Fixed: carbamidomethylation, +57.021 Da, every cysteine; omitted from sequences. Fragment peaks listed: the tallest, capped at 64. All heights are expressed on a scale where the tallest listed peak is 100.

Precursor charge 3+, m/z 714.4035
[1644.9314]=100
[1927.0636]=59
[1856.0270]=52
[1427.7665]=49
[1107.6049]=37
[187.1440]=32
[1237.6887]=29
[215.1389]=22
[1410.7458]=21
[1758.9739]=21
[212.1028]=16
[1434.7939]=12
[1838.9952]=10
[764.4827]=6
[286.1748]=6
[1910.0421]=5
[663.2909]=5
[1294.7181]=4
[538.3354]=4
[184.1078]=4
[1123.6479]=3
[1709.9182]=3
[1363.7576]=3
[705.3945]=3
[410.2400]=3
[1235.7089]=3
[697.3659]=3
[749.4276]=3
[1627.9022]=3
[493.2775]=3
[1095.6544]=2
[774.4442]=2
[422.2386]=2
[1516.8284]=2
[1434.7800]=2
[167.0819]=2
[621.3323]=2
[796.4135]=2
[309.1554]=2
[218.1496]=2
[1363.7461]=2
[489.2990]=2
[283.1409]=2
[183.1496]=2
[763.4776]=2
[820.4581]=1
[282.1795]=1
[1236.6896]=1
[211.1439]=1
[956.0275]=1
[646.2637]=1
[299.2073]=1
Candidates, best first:
1) TIAPNPIAQKPAAYRPPHAK (confidence 0.99)
Mods: none | Elemental formula: C98H157N29O25 | Calculated monoisotopic mass: 2140.1905 Da | Explained intensity: 73% | Bond coverage: 10 of 19 | Order not fixed by the main ion series: T1-I2, P11-H18, A19-K20
Peak identities:
1644.93 → y15
1927.06 → y18
1856.03 → y17
1107.60 → y10
187.14 → a2
215.14 → b2
1758.97 → y16
212.10 → int PN
1434.79 → y13
1839.00 → y17-NH3
286.17 → b3
1910.04 → y18-NH3
538.34 → int PIAQK
184.11 → int PN-CO
1363.76 → y12
410.24 → int PIAQ
1235.71 → y11
1627.90 → y15-NH3
493.28 → int PNPIA
774.44 → y14++
422.24 → int PNPI
621.33 → int PNPIAQ
309.16 → int PNP
218.15 → y2
283.14 → int APN
183.15 → int PI-CO
282.18 → int IAP
211.14 → int PI

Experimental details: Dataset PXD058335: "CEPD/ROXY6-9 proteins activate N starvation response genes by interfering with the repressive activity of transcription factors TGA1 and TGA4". The analysed material came from Arabidopsis thaliana. Conditions of this sample: strain: Col-0; material: root; treatment: biotin 150 µM, 1 h; extract: streptavidin pull-down of biotinylated proteins. Cleaved with trypsin. The spectra were recorded on Q Exactive HF. The peak lists were processed by MaxQuant, which moves fragments of known charge to their 1+ m/z.